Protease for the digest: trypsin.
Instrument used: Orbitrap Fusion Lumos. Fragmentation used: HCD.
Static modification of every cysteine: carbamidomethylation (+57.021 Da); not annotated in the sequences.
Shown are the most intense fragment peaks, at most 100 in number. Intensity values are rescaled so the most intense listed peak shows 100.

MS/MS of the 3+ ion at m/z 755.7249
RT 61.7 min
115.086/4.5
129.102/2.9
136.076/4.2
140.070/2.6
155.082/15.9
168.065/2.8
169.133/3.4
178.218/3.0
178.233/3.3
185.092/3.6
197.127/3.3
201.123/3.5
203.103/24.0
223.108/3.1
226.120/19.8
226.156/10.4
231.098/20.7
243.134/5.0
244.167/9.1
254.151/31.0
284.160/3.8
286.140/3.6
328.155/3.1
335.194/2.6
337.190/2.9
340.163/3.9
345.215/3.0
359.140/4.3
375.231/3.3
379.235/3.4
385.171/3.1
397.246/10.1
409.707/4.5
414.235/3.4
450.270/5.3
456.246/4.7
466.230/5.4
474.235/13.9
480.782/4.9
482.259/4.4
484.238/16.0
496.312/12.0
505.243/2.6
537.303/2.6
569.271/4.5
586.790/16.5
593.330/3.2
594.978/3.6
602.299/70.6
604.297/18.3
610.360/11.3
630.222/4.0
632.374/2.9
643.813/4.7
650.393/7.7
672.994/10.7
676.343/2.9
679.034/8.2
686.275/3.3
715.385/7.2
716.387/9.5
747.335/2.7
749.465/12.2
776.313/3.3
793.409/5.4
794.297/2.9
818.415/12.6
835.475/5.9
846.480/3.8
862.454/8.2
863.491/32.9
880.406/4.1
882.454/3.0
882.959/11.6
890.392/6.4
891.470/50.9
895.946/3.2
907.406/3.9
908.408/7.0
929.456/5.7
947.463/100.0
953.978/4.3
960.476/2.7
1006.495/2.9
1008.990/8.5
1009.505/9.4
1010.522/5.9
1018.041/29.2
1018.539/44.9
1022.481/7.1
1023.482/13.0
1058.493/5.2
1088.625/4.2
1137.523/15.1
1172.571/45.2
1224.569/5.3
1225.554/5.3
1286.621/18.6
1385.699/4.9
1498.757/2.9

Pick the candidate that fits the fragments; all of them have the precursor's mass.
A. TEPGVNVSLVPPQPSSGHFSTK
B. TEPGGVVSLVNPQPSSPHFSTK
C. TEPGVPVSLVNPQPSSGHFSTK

C - TEPGVPVSLVNPQPSSGHFSTK.

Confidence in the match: firm
Fragment matches: y9 947.463; y5-NH3 602.299; y17 2+ 891.470; y11 1172.571; y20 2+ isotope 1018.539; PGV internal 254.151; y20 2+ 1018.041; a2 203.103; b2 231.098; PQ internal 226.120; y12 1286.621; y11 2+ 586.790; b5 484.238; PG internal 155.082; y9 2+ 474.235; PVSLV internal 496.312; y17-NH3 2+ 882.959; PVSLVN internal 610.360; PVSL internal 397.246; b20 2+ 1009.505; y9-H2O 929.456; b5-H2O 466.230; y15 2+ 793.409; PGVPV internal 450.270; y10-NH3 1058.493; y13 1385.699; a5 456.246; y12 2+ 643.813; y4 482.259; NPQ internal 340.163; PVS internal 284.160; PS internal 185.092; SL internal 201.123; VP-CO internal 169.133; SLVN internal 414.235; VP internal 197.127; b4 385.171; b3 328.155; y17-H2O 2+ 882.454; y14 1498.757; y1-H2O 129.102; y6 676.343; PGVPVS internal 537.303; y3 335.194
Probable second peptide in the scan: GDLSNCFIPCTPK, 2+, precursor 754.85. Ions: y2 244.167; b3 286.140; y3 345.215; y4 505.243; y6 715.385; y7 862.454; b8 907.406; y8 1022.481